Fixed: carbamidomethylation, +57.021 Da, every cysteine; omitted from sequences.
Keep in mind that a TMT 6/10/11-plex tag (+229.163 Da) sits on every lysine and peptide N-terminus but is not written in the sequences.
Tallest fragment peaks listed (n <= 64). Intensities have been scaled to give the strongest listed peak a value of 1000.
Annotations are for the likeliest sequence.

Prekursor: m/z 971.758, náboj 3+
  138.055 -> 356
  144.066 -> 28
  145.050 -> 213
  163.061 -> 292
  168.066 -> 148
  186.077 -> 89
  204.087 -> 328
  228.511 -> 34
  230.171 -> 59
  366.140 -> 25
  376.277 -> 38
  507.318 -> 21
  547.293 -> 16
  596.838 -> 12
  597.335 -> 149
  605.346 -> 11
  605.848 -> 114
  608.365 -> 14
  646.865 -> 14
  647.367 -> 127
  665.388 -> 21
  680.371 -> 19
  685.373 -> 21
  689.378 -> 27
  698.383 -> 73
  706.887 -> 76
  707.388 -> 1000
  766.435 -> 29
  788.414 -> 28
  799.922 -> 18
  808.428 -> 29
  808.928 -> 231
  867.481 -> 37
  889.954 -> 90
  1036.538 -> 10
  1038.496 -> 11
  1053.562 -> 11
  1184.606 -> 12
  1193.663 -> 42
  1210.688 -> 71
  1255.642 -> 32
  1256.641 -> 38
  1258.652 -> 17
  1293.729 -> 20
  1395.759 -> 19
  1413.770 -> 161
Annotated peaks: 707.388 (Y1(2+)), 138.055 (HexNAc fragment oxonium), 204.087 (HexNAc oxonium), 808.928 (Y2(2+)), 1413.770 (Y1), 168.066 (HexNAc-2H2O oxonium), 605.848 (Y0(2+)), 889.954 (Y3(2+)), 186.077 (HexNAc-H2O oxonium), 1210.688 (Y0), 230.171 (tag ion), 376.277 (y1), 867.481 (y6), 766.435 (y5), 144.066 (HexNAc fragment oxonium), 366.140 (HexHexNAc oxonium), 665.388 (y4), 507.318 (y2), 608.365 (y3)
Best hit: N[+1702.5813]TTGTMK
Assignment confidence: highly likely
PTMs: an N-glycan of composition HexNAc2Hex8 on N1
Elemental formula: C109[13C]8H199N13[15N]2O66S
Share of listed intensity explained: 68%
Bond coverage: 6 of 6
Taxon: Saccharomyces cerevisiae
Neutral mass: 2912.252 Da

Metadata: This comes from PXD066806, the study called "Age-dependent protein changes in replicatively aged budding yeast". The sample was prepared from Saccharomyces cerevisiae. Sample details: strain: BY4743 (diploid); material: isolated nuclei. Proteins were digested with trypsin. Spectra from Q Exactive.